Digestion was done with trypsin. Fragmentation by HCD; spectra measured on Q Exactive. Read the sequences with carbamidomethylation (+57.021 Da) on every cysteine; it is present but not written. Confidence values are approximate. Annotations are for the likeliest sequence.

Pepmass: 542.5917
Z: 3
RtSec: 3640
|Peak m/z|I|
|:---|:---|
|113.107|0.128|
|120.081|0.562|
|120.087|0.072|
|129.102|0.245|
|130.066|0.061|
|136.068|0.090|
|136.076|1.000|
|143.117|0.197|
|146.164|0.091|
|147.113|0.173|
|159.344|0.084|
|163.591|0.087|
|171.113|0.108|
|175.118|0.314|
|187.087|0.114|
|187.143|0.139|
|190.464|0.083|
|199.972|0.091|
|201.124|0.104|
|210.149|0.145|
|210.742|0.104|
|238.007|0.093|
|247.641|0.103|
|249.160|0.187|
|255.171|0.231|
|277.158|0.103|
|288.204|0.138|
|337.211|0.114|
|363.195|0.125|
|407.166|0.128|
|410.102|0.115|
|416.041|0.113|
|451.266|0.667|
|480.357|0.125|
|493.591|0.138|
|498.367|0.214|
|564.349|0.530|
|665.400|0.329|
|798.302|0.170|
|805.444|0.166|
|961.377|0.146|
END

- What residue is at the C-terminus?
  Residue: arginine (R).

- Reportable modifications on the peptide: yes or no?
  No modifications to list.

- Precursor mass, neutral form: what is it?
  Multiplying (m/z − 1.00728) by 3 gives a neutral mass of 1624.753 Da.

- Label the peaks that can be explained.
  - y1, 175.118
- y2, 288.204
- y3, 451.266
- y4, 564.349
- y5, 665.400
- b4, 407.166
- b7, 798.302
- b8, 961.377
- immonium F, 120.081
- immonium Y, 136.076

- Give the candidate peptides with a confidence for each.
  DGPHFEDYTLYLR (0.99)

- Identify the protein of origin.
  NADH dehydrogenase [ubiquinone] 1 alpha subcomplex subunit 1 (RRG08_056228, A0AAE0YKL7), residues 42 to 54.

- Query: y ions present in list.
  y1, y2, y3, y4 and y5.

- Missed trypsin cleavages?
  It has none.